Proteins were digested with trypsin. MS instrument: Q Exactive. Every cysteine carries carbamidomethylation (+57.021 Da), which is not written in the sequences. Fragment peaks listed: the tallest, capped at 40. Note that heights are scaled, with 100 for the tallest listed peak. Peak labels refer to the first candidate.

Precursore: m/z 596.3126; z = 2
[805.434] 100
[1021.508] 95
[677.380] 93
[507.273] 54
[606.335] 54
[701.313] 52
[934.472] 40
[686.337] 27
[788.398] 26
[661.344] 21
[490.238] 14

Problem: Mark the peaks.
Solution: 490.24 (y4-NH3) | 507.27 (y4) | 606.34 (y5) | 677.38 (y6) | 788.40 (y7-NH3) | 805.43 (y7) | 934.47 (y8) | 1021.51 (y9)

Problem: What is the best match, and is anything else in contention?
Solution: GLSEQAVNAFR (high)

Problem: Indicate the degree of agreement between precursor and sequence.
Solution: The deviation from the calculated m/z of 596.3095 is +5.3 ppm.

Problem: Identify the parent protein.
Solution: Pentatricopeptide repeat-containing protein At5g42310, chloroplastic (CRP1, Q8L844), residues 598 to 608; the same sequence is also encoded elsewhere (other genes: 3).

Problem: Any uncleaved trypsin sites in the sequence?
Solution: None.

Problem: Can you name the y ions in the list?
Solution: y4, y5, y6, y7, y8 and y9.